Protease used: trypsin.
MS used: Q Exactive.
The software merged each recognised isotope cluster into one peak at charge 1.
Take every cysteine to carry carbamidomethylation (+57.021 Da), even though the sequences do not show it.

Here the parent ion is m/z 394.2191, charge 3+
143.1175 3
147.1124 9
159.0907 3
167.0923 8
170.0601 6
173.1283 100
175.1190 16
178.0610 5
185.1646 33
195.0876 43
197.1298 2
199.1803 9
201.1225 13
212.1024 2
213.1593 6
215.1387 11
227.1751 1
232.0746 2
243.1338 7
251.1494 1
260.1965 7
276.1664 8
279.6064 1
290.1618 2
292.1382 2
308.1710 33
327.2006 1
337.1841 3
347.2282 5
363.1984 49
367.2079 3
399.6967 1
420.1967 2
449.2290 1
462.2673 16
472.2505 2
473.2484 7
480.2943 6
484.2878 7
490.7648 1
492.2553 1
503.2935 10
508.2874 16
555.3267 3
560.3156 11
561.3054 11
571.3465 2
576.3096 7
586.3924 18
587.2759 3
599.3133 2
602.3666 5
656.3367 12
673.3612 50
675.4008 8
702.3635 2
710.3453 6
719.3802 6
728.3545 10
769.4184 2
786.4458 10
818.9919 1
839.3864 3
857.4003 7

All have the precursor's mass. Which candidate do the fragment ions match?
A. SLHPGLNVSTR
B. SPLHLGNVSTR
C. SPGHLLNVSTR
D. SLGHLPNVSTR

SLGHLPNVSTR, listed as D.

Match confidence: very high, 99%
Annotation:
167.0923 → internal GH-CO
173.1283 → a2
175.1190 → y1
195.0876 → internal GH
201.1225 → b2
212.1024 → internal PN
251.1494 → internal HL
276.1664 → y2
308.1710 → internal LGH
337.1841 → y6++
363.1984 → y3
462.2673 → y4
480.2943 → a5
490.7648 → y9++
508.2874 → b5
576.3096 → y5
656.3367 → y6-NH3
673.3612 → y6
719.3802 → b7
769.4184 → y7-NH3
786.4458 → y7